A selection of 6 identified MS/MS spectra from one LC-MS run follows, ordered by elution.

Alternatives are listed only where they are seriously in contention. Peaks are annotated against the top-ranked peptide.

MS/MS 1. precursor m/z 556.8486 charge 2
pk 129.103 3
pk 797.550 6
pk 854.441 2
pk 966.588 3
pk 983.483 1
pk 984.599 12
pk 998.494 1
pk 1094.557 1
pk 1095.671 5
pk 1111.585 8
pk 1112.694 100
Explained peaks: 797.550 = y6, 966.588 = b8, 129.103 = y1-H2O, 1112.694 = parent
Candidate: SIDLPRRKK 90%
Molecular formula: C48H89N17O13 | Share of listed intensity explained: 78% | Protein's organism: Homo sapiens | Order not shown by the fragments: S1-D3, L4-K8

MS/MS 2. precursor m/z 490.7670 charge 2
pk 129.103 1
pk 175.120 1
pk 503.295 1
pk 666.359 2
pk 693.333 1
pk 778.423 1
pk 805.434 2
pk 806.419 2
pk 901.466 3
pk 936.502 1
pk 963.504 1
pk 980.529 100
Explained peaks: 175.120 = y1, 503.295 = y5, 666.359 = y6, 693.333 = b7, 806.419 = b8, 805.434 = y7-NH3, 778.423 = a8, 980.529 = parent
Candidate: GTRYGASLR 90%
Molecular formula: C41H69N15O13 | Share of listed intensity explained: 94% | Protein's organism: Homo sapiens | Order not shown by the fragments: G1-R3, G5-S7

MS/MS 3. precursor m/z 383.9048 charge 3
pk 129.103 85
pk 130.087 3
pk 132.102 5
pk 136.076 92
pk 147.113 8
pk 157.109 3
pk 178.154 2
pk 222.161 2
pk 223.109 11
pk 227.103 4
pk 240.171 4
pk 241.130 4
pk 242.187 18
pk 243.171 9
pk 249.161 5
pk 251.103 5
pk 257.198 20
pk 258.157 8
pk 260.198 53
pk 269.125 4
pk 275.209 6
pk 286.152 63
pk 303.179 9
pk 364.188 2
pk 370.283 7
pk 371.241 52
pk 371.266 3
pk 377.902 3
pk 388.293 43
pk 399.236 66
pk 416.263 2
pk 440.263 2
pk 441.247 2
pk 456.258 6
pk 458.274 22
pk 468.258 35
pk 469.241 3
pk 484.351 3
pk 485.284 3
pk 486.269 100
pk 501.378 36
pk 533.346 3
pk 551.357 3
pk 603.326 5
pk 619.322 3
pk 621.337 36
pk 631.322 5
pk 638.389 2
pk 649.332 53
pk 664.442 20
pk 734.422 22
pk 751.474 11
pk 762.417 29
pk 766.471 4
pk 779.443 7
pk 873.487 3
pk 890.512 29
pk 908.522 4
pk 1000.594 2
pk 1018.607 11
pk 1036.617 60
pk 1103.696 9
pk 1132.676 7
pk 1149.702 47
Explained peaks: 132.102 = y1, 260.198 = y2, 388.293 = y3, 501.378 = y4, 664.442 = y5, 751.474 = y6, 286.152 = b2, 399.236 = b3, 486.269 = b4, 649.332 = b5, 762.417 = b6, 890.512 = b7, 1018.607 = b8, 242.187 = y2-H2O, 243.171 = y2-NH3, 370.283 = y3-H2O, 371.266 = y3-NH3, 484.351 = y4-NH3, 269.125 = b2-NH3, 468.258 = b4-H2O, 469.241 = b4-NH3, 631.322 = b5-H2O, 873.487 = b7-NH3, 1000.594 = b8-H2O, 258.157 = a2, 371.241 = a3, 458.274 = a4, 621.337 = a5, 734.422 = a6, 377.902 = parent-H2O+++, 1149.702 = parent, 223.109 = internal-SY-CO, 251.103 = internal-SY, 257.198 = internal-KK, 364.188 = internal-ISY, 533.346 = internal-YLKK, 136.076 = Y immonium
Candidate: REISYLKKL 99%
Molecular formula: C53H92N14O14 | Share of listed intensity explained: 79% | Protein's organism: Homo sapiens | Order not shown by the fragments: R1-E2

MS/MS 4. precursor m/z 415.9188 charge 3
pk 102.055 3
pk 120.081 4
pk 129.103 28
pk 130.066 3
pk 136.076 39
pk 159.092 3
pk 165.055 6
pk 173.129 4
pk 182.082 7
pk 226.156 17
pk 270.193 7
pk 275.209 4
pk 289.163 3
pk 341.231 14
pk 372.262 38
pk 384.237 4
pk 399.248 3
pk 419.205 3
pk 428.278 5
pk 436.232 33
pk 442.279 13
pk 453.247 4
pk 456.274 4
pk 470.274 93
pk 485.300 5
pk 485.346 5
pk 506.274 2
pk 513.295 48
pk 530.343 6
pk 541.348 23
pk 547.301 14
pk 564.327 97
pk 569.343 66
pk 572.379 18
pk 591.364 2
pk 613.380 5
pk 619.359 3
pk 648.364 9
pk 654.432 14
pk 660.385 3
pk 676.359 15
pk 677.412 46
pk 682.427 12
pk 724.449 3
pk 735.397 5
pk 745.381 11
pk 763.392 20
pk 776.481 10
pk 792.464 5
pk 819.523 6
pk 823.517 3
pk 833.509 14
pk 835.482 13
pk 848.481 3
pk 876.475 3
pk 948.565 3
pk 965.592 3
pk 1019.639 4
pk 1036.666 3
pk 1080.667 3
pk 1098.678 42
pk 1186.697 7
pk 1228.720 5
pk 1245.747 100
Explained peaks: 436.232 = y3, 564.327 = y4, 677.412 = y5, 776.481 = y6, 270.193 = b2, 341.231 = b3, 470.274 = b4, 569.343 = b5, 682.427 = b6, 1080.667 = b9, 419.205 = y3-NH3, 547.301 = y4-NH3, 660.385 = y5-NH3, 453.247 = b4-NH3, 442.279 = a4, 541.348 = a5, 654.432 = a6, 1245.747 = parent, 399.248 = internal-KNR, 102.055 = E immonium, 120.081 = F immonium
Candidate: RLAEVIKNRF 99%
Molecular formula: C56H96N18O14 | Share of listed intensity explained: 56% | Protein's organism: Homo sapiens | Order not shown by the fragments: R1-L2, N8-R9

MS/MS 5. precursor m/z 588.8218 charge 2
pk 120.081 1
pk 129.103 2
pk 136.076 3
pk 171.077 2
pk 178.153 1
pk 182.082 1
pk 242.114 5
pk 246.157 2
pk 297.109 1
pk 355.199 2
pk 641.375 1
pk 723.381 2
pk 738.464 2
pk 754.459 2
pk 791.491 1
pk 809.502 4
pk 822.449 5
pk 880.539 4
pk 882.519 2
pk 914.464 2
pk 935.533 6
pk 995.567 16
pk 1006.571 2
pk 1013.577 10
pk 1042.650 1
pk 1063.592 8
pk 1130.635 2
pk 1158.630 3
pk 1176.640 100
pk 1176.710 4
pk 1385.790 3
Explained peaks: 182.082 = y1, 297.109 = y2, 723.381 = y6, 822.449 = y7, 935.533 = y8, 1006.571 = y9, 1063.592 = y10, 171.077 = b2, 242.114 = b3, 355.199 = b4, 738.464 = b7, 809.502 = b8, 880.539 = b9, 995.567 = b10, 791.491 = b8-H2O, 1176.640 = parent, 136.076 = Y immonium
Candidate: [Acetyl]-AGALVRKAADY 99%
Molecular formula: C52H85N15O16 | Share of listed intensity explained: 82% | Protein's organism: Homo sapiens | Order not shown by the fragments: R6-K7

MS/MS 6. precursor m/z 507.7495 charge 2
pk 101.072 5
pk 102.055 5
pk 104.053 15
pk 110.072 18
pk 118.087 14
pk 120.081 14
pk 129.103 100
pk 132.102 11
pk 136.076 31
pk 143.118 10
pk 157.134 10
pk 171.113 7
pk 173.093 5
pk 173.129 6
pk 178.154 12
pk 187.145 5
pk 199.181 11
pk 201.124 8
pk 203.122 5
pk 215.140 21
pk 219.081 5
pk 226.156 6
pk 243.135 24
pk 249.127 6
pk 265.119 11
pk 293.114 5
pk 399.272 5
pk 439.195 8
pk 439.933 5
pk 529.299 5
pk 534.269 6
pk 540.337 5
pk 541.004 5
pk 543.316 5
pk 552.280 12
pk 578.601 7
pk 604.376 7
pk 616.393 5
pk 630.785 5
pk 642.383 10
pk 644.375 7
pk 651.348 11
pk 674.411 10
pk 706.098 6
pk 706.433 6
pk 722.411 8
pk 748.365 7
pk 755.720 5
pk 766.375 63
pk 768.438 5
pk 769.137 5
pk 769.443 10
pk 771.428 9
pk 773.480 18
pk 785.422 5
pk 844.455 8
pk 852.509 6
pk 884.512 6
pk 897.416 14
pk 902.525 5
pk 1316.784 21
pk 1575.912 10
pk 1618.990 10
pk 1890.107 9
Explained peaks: 118.087 = y1, 249.127 = y2, 439.195 = b4, 552.280 = b5, 651.348 = b6, 766.375 = b7, 897.416 = b8, 534.269 = b5-H2O, 748.365 = b7-H2O, 173.093 = a2, 102.055 = E immonium, 104.053 = M immonium, 110.072 = H immonium
Candidate: AEHTLVDMV 99%
Molecular formula: C43H71N11O15S | Share of listed intensity explained: 25% | Protein's organism: Homo sapiens | Order not shown by the fragments: A1-T4

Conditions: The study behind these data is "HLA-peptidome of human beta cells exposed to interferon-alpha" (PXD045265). The analysed material came from Homo sapiens. Recorded for this sample: strain: ECN90 beta-cell line; material: pancreatic beta cells; treatment: interferon-alpha; fraction: even HPLC fractions pool. There was no protease digestion in this experiment. Instrument: Q Exactive HF.